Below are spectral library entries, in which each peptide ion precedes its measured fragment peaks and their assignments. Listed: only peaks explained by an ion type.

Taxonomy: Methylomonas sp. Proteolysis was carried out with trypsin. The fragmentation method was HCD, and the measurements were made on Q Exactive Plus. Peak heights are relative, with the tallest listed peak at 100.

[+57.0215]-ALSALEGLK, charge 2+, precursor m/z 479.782
101.071;78 [a1] 102.055;1 [imm E] 129.066;1 [b1] 129.102;11 [y1-H2O] 130.086;6 [y1-NH3]
131.081;2 [int. SA-CO] 147.113;14 [y1] 157.134;2 [int. AL-CO] 159.076;4 [int. SA] 173.129;1 [int. LS-CO]
183.113;1 [int. LS-H2O] 185.128;3 [int. AL] 187.071;2 [int. EG] 201.123;2 [int. LS] 214.155;100 [a2]
215.138;2 [int. LE-CO] 225.123;2 [int. LE-H2O] 242.150;7 [b2] 243.133;5 [int. LE] 254.149;4 [int. LSA-H2O]
260.196;4 [y2] 272.160;7 [int. LSA] 282.146;2 [int. LEG-H2O] 300.155;10 [int. LEG] 311.171;2 [b3-H2O]
317.218;25 [y3] 329.181;3 [b3] 371.192;2 [int. ALEG] 382.207;2 [b4-H2O] 385.245;3 [int. LSAL]
401.201;2 [int. SALE] 428.250;5 [y4-H2O] 446.261;12 [y4] 559.345;11 [y5] 630.381;9 [y6]
699.404;3 [y7-H2O] 717.413;58 [y7] 812.481;2 [y8-H2O] 830.497;8 [y8]
Estimated confidence: 0.85

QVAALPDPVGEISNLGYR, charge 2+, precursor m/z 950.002
101.069;8 [a1] 210.124;4 [b2-H2O] 211.144;3 [int. LP] 213.087;6 [int. PD] 228.134;21 [b2]
242.150;15 [int. VAA] 254.150;5 [int. PVG] 256.166;4 [int. AAL] 281.161;10 [b3-H2O] 282.145;33 [b3-NH3]
299.171;21 [b3] 342.213;3 [a4] 352.198;28 [b4-H2O] 353.181;24 [b4-NH3] 370.209;33 [b4]
395.204;4 [y3] 455.299;7 [a5] 465.284;8 [b5-H2O] 483.294;8 [b5] 508.288;3 [y4]
602.820;10 [y11 2+] 622.330;3 [y5] 708.857;5 [y13 2+] 709.362;9 [y6] 765.398;3 [y14 2+]
822.444;10 [y7] 940.994;2 [precursor-H2O 2+] 1008.512;18 [y9] 1107.581;4 [y10] 1186.613;3 [y11-H2O]
1204.633;100 [y11] 1319.659;4 [y12] 1398.701;2 [y13-H2O] 1399.701;3 [y13-H2O isotope] 1416.713;85 [y13]
1529.797;7 [y14] 1600.832;5 [y15] 1671.876;5 [y16]
Estimated confidence: 0.99